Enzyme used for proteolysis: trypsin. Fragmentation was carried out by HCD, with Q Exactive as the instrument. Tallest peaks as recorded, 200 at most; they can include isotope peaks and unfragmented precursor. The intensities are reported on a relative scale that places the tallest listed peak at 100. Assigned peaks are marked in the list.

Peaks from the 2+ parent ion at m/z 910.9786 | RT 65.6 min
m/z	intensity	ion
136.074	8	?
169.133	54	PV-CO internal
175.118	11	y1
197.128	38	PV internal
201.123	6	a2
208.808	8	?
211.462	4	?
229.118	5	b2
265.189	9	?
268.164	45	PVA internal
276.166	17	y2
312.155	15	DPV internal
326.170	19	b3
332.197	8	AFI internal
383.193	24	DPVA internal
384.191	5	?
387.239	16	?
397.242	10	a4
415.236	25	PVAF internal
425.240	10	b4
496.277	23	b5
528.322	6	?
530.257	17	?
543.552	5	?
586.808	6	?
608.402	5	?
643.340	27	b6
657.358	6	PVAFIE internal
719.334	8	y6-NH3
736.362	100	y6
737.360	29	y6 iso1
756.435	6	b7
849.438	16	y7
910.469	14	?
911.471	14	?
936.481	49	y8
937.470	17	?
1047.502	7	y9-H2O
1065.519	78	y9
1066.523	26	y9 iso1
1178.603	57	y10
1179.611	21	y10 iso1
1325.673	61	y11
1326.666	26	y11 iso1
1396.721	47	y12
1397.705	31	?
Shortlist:
  IDPVAFIESIPFSETR | 0.99
Mods: none
Elemental formula: C84H129N19O26
Precursor mass error: +3.9 ppm
Explained intensity: 84%
Bond coverage: 11 of 15
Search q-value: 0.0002
Order not shown by the fragments: I1-D2, P11-E14